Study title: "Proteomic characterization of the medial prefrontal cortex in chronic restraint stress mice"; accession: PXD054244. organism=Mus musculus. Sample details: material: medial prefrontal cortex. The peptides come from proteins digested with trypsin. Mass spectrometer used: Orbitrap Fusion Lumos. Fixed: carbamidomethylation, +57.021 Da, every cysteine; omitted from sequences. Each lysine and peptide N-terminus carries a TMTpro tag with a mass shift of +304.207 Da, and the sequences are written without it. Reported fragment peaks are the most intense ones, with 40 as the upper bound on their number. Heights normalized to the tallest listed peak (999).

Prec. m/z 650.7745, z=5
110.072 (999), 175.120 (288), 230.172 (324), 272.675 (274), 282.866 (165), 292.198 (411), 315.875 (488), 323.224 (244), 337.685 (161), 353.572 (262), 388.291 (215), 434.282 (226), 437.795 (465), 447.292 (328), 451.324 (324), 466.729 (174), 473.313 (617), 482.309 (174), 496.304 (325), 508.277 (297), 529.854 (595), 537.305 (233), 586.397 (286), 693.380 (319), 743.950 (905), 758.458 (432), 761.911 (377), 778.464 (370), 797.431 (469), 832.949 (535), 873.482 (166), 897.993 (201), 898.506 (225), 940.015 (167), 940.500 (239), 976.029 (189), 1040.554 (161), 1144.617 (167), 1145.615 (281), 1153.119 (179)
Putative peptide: KHALLEADVAAHQDRIDGITIQAR (99%)
Modifications: only the fixed ones; Formula: C129[13C]14H239N39[15N]4O42; Monoisotopic mass: 3248.8239 Da; Bond coverage: 13 of 23; From protein: Spectrin alpha chain, non-erythrocytic 1 (Sptan1, P16546); Species: Mus musculus; Observed mass: 3248.836 Da; Residues the ladder does not order: K1-H2, A7-D8, Q13-I16, G18-A23
Explained peaks: H immonium (110.072), y1 (175.120), b2³⁺ (292.198), b3³⁺ (315.875), b4³⁺ (353.572), b6³⁺ (434.282), b2²⁺ (437.795), b3²⁺ (473.313), b8³⁺ (496.304), y13³⁺ (508.277), b4²⁺ (529.854), b5²⁺ (586.397), y12²⁺ (693.380), b8²⁺ (743.950), y7 (758.458), y13²⁺ (761.911), y14²⁺ (797.431), y15²⁺ (832.949), y8 (873.482), y21-NH3²⁺ (1144.617), y21²⁺ (1153.119)